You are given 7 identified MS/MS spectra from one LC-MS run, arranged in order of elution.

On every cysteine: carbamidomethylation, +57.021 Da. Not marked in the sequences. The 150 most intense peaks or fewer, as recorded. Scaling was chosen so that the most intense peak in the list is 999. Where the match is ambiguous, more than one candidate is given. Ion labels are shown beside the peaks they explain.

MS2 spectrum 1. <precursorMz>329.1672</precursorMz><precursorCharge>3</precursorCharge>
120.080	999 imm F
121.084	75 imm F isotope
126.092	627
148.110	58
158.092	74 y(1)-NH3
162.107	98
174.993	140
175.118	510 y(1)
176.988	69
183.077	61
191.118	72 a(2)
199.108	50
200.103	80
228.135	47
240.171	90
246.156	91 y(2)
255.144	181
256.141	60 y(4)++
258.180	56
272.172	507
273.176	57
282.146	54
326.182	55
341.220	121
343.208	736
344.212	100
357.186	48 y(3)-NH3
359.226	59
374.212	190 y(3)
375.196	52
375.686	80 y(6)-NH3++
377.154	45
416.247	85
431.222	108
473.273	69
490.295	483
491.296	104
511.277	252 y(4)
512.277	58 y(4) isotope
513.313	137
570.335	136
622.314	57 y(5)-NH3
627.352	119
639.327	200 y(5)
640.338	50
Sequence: FAQQHQAR 90%
Matched intensity: 37%
Protein: NADH dehydrogenase [ubiquinone] flavoprotein 1, mitochondrial (Ndufv1, A0A8I6ALF5)
Protein positions: 453-460
Order not fixed by the main ion series: F1-Q3

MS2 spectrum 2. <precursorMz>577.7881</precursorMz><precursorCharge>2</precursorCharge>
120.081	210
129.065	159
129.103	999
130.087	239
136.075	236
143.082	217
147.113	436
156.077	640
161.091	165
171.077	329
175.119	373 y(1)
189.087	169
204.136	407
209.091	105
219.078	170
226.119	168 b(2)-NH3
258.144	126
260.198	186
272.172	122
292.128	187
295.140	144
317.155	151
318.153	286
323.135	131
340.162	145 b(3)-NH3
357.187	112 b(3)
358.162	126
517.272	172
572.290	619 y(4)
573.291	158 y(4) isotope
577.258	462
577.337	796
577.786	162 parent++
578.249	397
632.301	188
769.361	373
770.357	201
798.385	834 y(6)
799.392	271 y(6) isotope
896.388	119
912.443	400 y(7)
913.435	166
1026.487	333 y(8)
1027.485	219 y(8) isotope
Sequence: KNNPEPWNR 99%
Matched intensity: 30%
Protein: NDUFA4, mitochondrial complex associated like 2 (Ndufa4l2, D3ZXX8)
Protein positions: 53-61
Order not fixed by the main ion series: P4-E5, P6-N8

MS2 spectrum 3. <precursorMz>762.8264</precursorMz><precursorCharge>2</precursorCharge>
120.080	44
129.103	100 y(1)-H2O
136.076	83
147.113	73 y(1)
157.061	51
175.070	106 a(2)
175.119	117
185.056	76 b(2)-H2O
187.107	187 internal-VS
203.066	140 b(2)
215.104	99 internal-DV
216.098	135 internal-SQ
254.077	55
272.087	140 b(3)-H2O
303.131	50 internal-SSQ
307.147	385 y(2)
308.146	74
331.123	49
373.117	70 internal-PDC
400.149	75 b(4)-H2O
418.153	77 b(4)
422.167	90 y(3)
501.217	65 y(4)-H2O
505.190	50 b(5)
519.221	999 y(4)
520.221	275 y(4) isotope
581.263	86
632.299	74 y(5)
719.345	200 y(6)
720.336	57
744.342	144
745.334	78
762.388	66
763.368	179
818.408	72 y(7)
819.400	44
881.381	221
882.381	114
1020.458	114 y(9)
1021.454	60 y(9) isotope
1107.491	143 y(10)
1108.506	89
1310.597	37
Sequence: DSSQSSDVSLPDCK 99%
Matched intensity: 71%
Order not fixed by the main ion series: D1-S2, S3-Q4, S6-D7

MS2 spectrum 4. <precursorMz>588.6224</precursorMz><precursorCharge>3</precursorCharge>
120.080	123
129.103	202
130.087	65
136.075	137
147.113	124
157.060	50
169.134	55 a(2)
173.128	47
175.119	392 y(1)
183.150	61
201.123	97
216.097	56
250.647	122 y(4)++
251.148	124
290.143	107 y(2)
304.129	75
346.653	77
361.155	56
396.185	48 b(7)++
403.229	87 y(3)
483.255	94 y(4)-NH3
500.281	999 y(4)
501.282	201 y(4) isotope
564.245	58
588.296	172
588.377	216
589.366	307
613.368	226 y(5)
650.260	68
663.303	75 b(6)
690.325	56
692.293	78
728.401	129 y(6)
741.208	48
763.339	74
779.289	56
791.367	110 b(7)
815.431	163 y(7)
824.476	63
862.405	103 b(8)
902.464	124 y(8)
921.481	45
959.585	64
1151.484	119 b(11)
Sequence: VPEHAEQASSDIPLDR 99%
Matched intensity: 55%
Protein: Large ribosomal subunit protein mL62 (Mrpl58, A0A8I6GEF9)
Protein positions: 112-127
Order not fixed by the main ion series: V1-E6

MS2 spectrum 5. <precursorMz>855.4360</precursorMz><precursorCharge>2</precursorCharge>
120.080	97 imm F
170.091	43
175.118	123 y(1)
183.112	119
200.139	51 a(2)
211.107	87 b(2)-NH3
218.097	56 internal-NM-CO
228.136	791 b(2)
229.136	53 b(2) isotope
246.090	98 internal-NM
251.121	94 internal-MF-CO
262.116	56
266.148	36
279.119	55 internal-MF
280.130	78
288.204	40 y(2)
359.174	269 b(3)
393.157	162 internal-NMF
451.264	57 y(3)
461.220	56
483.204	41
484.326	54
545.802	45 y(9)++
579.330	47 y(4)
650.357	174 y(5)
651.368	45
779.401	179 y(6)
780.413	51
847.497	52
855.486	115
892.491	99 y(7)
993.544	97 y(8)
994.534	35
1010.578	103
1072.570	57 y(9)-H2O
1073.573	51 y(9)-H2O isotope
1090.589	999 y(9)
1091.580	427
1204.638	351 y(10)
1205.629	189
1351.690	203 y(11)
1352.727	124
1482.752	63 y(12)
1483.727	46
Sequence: INMFNPTLEAQYIR 99%
Matched intensity: 72%
Protein: Lactadherin (Mfge8, P70490)
Protein positions: 235-248
Order not fixed by the main ion series: I1-N2

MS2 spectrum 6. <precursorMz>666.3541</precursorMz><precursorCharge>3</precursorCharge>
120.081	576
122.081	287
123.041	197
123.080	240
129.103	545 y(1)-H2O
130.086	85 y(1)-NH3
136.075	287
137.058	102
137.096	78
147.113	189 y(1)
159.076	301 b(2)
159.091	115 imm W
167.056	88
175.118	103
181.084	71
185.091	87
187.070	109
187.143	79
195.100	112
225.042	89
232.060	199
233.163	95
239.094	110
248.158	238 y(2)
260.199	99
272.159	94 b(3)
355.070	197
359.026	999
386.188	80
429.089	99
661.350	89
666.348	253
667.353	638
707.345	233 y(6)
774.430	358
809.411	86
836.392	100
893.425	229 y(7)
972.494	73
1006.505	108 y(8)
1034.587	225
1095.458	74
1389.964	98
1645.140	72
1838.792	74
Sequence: TGLPSTLLAHIWALCDTK 90%
Matched intensity: 25%
Protein: Epidermal growth factor receptor pathway substrate 15 (Eps15, A0A8I5YC99)
Protein positions: 291-308
Order not fixed by the main ion series: T1-G2, P4-H10, A13-D16

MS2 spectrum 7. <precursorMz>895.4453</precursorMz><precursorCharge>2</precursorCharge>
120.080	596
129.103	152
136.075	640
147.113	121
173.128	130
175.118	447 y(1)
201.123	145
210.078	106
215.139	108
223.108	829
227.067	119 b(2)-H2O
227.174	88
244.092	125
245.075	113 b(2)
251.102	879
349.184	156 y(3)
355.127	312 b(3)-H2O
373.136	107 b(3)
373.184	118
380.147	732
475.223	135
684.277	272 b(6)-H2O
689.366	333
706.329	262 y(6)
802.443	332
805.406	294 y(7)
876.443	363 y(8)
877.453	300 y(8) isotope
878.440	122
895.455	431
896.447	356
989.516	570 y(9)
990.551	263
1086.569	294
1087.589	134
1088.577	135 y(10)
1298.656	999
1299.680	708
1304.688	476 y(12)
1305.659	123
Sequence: EDQLDTVLAVLEDSSR 99%
Matched intensity: 30%
Order not fixed by the main ion series: E1-D2, D5-T6, L11-D13

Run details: Organism(s): Rattus norvegicus. The sample: material: neonatal cardiomyocyte and sympathetic neuron co-culture cells; treatment: co-culture with sympathetic stellate neurons. The digestion used trypsin. The spectra were recorded on Q Exactive.